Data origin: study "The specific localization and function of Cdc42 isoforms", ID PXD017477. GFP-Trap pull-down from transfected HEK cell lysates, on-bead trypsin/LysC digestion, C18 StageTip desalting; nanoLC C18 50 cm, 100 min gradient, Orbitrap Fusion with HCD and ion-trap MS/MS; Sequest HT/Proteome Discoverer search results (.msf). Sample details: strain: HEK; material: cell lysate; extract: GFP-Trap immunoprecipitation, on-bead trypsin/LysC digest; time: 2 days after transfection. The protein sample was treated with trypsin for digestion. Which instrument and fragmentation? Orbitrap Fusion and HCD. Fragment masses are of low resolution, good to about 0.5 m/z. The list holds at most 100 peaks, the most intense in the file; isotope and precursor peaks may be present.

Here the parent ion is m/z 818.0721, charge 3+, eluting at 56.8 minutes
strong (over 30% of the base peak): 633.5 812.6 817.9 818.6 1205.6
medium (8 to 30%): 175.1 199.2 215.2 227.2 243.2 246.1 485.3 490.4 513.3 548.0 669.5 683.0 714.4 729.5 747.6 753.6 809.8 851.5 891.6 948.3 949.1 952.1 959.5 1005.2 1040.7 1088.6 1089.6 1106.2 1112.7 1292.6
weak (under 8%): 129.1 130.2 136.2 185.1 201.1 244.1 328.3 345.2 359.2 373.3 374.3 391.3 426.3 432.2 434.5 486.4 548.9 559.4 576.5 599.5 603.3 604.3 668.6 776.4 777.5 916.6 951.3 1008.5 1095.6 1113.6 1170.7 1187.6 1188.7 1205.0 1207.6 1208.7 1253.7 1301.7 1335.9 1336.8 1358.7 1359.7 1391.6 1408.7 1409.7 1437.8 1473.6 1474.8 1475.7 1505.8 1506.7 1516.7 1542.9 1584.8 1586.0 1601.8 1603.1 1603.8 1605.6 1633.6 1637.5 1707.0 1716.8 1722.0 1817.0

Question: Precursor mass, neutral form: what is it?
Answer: By the relation M = (m/z − 1.00728) × 3, M is 2451.194 Da.

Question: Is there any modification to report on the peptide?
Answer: Negative.

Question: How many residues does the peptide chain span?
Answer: A total of 22 residues.

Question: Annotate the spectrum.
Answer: 175.1 y1; 201.1 y3²⁺; 227.2 b2-NH3; 345.2 a3; 373.3 b3; 426.3 b7²⁺; 490.4 b8²⁺; 548.0 b9²⁺; 559.4 y5; 576.5 b10²⁺; 599.5 b5; 633.5 b11²⁺; 683.0 b12²⁺; 714.4 b6; 729.5 y7; 747.6 b13²⁺; 851.5 b7; 959.5 y9; 1040.7 y19²⁺; 1088.6 y10; 1089.6 y10 M+1; 1187.6 y11; 1188.7 y11 M+1; 1301.7 y12; 1358.7 y13; 1359.7 y13 M+1; 1473.6 y14; 1474.8 y14 M+1; 1601.8 y15

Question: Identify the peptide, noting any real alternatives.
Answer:
#1 SREILDHQDGNVEDDGLTGLLR: 0.99